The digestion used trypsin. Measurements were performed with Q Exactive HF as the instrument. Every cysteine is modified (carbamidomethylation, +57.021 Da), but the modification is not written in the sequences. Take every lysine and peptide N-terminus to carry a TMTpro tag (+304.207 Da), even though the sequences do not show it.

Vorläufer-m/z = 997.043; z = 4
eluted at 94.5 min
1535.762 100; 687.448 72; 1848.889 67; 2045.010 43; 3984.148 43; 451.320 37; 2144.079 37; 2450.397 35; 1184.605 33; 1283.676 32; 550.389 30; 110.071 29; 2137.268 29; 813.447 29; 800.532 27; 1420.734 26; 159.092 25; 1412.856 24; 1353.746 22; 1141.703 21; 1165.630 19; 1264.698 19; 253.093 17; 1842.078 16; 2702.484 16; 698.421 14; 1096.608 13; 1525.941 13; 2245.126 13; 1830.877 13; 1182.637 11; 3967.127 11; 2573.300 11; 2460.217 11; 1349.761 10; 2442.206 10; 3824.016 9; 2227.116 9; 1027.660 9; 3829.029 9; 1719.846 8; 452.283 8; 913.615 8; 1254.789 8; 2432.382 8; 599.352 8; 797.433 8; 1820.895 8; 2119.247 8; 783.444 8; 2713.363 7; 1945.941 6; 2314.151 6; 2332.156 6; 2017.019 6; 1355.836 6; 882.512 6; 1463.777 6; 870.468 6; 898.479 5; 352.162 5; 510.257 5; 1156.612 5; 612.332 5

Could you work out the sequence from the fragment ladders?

The precursor has m/z 997.043 and charge 4+, which gives a neutral mass of 3984.143 Da.

Starting from water plus a proton (19.018), the y series reads from the C-terminus:
y1 451.320: +432.302 = K(+304.21)
y2 550.389: +99.069 = V
y3 687.448: +137.059 = H
y4 800.532: +113.084 = L/I
y5 913.615: +113.083 = L/I
y6 1027.660: +114.045 = N
y7 1141.703: +114.043 = N
y8 1254.789: +113.086 = L/I
y9 1355.836: +101.047 = T
y10 1412.856: +57.020 = G
y11 1525.941: +113.085 = L/I
y? 1842.078: +316.137 = tentatively C(+57.02) + R, order unknown
y? 2137.268: +295.190 = a stretch that the mass alone does not identify
y? 2450.397: +313.129 = a stretch that the mass alone does not identify
y? 2702.484: +252.087 = tentatively D + H, order unknown
How far from the last y ion to MH+? 1282.67 = a stretch that the mass alone does not identify

Here is the b series, read from the N-terminus and starting from a proton (1.007):
b1 452.283: +451.276 = F with the terminal +304.21
b2 599.352: +147.069 = F
b3 698.421: +99.069 = V
b4 813.447: +115.026 = D
b5 870.468: +57.021 = G
b7 1184.605: +314.137 = tentatively Q + W, order unknown
b8 1283.676: +99.071 = V
b9 1420.734: +137.058 = H
b10 1535.762: +115.028 = D
b12 1719.846: +184.084 = tentatively P + S, order unknown
b13 1848.889: +129.043 = E
b14 1945.941: +97.052 = P
b15 2045.010: +99.069 = V
b16 2144.079: +99.069 = V
b17 2245.126: +101.047 = T
b18 2332.156: +87.030 = S
b19 2460.217: +128.061 = Q
b20 2573.300: +113.083 = L/I

Combined: FFVDG[gap 314.137]VHD[gap 184.084]EPVVTSQLGTLNNLLHVK. These steps give only the mass of each gap. L = Leu or Ile.

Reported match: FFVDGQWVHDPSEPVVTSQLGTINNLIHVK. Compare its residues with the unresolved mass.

QW accounts for the 314.137 gap (calc. 314.138).
PS accounts for the 184.084 gap (calc. 184.085).
Calculated mass 3984.139 Da; observed 3984.143 Da.

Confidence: near certain
Marked peaks: 110.071 imm. H, 159.092 imm. W, 253.093 internal HD, 352.162 internal VHD, 451.320 y1, 452.283 b1, 510.257 internal PSEPV, 550.389 y2, 599.352 b2, 612.332 internal PVVTSQ, 687.448 y3, 698.421 b3, 800.532 y4, 813.447 b4, 870.468 b5, 913.615 y5, 1027.660 y6, 1141.703 y7, 1156.612 a7, 1184.605 b7, 1254.789 y8, 1283.676 b8, 1355.836 y9, 1412.856 y10, 1420.734 b9, 1525.941 y11, 1535.762 b10, 1719.846 b12, 1820.895 a13, 1830.877 b13-H2O, 1842.078 y14, 1848.889 b13, 1945.941 b14, 2017.019 a15, 2045.010 b15, 2119.247 y17-H2O, 2137.268 y17, 2144.079 b16, 2227.116 b17-H2O, 2245.126 b17, 2314.151 b18-H2O, 2332.156 b18, 2432.382 y20-H2O, 2442.206 b19-H2O, 2450.397 y20, 2460.217 b19, 2573.300 b20, 2702.484 y22, 2713.363 b22-H2O